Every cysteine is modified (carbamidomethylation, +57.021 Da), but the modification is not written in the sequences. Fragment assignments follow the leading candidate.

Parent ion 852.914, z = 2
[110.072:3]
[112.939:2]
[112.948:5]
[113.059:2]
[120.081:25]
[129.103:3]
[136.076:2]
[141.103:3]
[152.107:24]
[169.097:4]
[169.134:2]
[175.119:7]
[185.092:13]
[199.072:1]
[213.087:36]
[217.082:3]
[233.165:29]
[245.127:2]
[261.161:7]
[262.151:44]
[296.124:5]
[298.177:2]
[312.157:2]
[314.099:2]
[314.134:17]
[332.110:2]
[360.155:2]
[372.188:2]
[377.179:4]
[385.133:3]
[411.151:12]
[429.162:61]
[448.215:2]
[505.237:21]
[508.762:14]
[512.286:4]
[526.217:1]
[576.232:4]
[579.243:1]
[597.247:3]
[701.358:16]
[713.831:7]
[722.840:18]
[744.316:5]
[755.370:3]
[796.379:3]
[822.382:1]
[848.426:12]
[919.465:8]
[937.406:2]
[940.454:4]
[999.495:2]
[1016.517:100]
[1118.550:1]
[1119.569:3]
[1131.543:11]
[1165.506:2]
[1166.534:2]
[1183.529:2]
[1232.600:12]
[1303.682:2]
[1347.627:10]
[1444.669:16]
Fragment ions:
175.12  y_1
262.15  y_2
377.18  y_3
448.22  y_4
505.24  y_5
701.36  y_6
848.43  y_7
919.47  y_8
1016.52  y_9
508.76  y_9^2
1131.54  y_10
1232.60  y_11
1347.63  y_12
1444.67  y_13
722.84  y_13^2
796.38  y_14^2
261.16  b_2
245.13  y_2-17
360.16  y_3-17
999.50  y_9-17
713.83  b_13-17^2
233.17  a_2
141.10  internal-PA-28
169.10  internal-PA
185.09  internal-PD-28
199.07  internal-DT-18
213.09  internal-PD
217.08  internal-DT
296.12  internal-PDT-18
314.10  internal-DTD-18
314.13  internal-PDT
332.11  internal-DTD
429.16  internal-PDTD
512.29  internal-PAFK(cr)
526.22  internal-PDTDP
120.08  Imm-F
Candidate: LFPDTDPAFK(cr)GADSR, 99%
Modifications: crotonylation on K10
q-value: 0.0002
Protein's organism: Escherichia coli
Order not fixed by the main ion series: none

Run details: This one is from Escherichia coli. Sample conditions: material: whole-cell protein; genotype: wild type; extract: crotonyl-lysine peptide enrichment. Protease for the digest: trypsin. Instrument and fragmentation method: Q Exactive, HCD.